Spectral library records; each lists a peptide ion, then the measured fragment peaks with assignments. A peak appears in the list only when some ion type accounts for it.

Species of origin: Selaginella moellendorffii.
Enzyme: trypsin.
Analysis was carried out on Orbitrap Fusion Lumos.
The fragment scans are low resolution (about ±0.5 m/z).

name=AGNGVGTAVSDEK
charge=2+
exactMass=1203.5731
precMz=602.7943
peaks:
ion 382.4: 0.246 "b5-17"
ion 478.3: 0.088 "y4"
ion 540.3: 0.129 "b7-17"
ion 594.1: 0.908 "precursor-18^2+"
ion 628.5: 0.100 "b8"
ion 710.6: 0.065 "b9-17"
ion 731.4: 0.106 "y7-18"
ion 806.5: 1.000 "y8"
ion 807.5: 0.341 "y8 isotope"
ion 905.7: 0.072 "y9"
ion 929.6: 0.080 "b11"
ion 962.6: 0.095 "y10"
Confidence in the match: almost certain

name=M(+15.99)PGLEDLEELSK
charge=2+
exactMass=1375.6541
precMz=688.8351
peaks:
ion 476.2: 0.118 "y4"
ion 567.2: 0.062 "y10^2+"
ion 605.3: 0.061 "y5"
ion 615.8: 0.067 "y11^2+"
ion 659.4: 0.080 "b6"
ion 680.2: 1.000 "precursor-18^2+"
ion 718.6: 0.074 "y6"
ion 833.7: 0.134 "y7"
ion 901.7: 0.269 "b8"
ion 902.8: 0.124 "b8 isotope"
ion 962.7: 0.172 "y8"
ion 963.6: 0.094 "y8 isotope"
ion 1002.8: 0.061 "a9"
ion 1132.9: 0.256 "y10"
ion 1133.8: 0.113 "y10 isotope"
ion 1230.9: 0.061 "b11"
Confidence in the match: almost certain

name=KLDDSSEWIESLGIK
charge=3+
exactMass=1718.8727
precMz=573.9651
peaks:
ion 260.3: 0.057 "y2"
ion 317.3: 0.101 "y3"
ion 430.4: 0.069 "y4"
ion 473.4: 0.485 "y8^2+"
ion 481.3: 0.360 "b8^2+"
ion 517.4: 0.284 "y5"
ion 518.5: 0.088 "y5 isotope"
ion 538.0: 0.767 "y9^2+ or b9^2+"
ion 602.5: 0.205 "b10^2+"
ion 646.5: 1.000 "b6 or y6"
ion 702.8: 0.100 "b12^2+"
ion 759.7: 0.385 "y7"
ion 760.6: 0.108 "y7 isotope"
ion 775.5: 0.393 "b7"
ion 776.5: 0.127 "b7 isotope"
ion 787.7: 0.472 "b14^2+"
ion 945.8: 0.138 "y8"
ion 946.7: 0.102 "y8 isotope"
ion 961.6: 0.459 "b8"
ion 962.6: 0.129 "b8 isotope"
Confidence in the match: almost certain

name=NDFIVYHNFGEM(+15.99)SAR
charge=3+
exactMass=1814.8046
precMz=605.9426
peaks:
ion 230.1: 0.051 "b2"
ion 377.3: 0.162 "b3"
ion 378.3: 0.036 "b3 isotope"
ion 490.4: 0.165 "b4"
ion 533.0: 0.079 "y9^2+"
ion 571.5: 0.067 "b5-18"
ion 589.3: 0.099 "b5"
ion 590.3: 0.037 "b5 isotope"
ion 614.6: 0.091 "y10^2+"
ion 664.1: 0.765 "y11^2+"
ion 666.5: 0.095 "y6"
ion 720.7: 0.654 "y12^2+"
ion 794.2: 1.000 "y13^2+"
ion 851.7: 0.065 "y14^2+"
Confidence in the match: almost certain

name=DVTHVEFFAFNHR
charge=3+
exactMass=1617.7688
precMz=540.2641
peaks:
ion 187.2: 0.075 "a2"
ion 322.8: 0.114 "y5^2+"
ion 396.4: 0.074 "y6^2+"
ion 426.3: 0.180 "y3"
ion 435.4: 0.113 "b4-18 or y10^3+"
ion 469.1: 0.416 "y11^3+"
ion 469.8: 0.136 "y7^2+"
ion 502.4: 0.121 "y12^3+"
ion 525.5: 0.135 "y8-18^2+"
ion 573.4: 0.360 "y4"
ion 574.4: 0.118 "y4 isotope"
ion 584.1: 0.160 "y9^2+"
ion 644.6: 0.512 "y5"
ion 645.5: 0.153 "y5 isotope"
ion 652.6: 0.273 "y10^2+"
ion 681.5: 0.091 "b6"
ion 703.2: 1.000 "y11^2+"
ion 828.5: 0.226 "b7"
ion 829.6: 0.109 "b7 isotope"
ion 975.7: 0.132 "b8"
ion 976.7: 0.074 "b8 isotope"
ion 1046.7: 0.128 "b9"
Confidence in the match: almost certain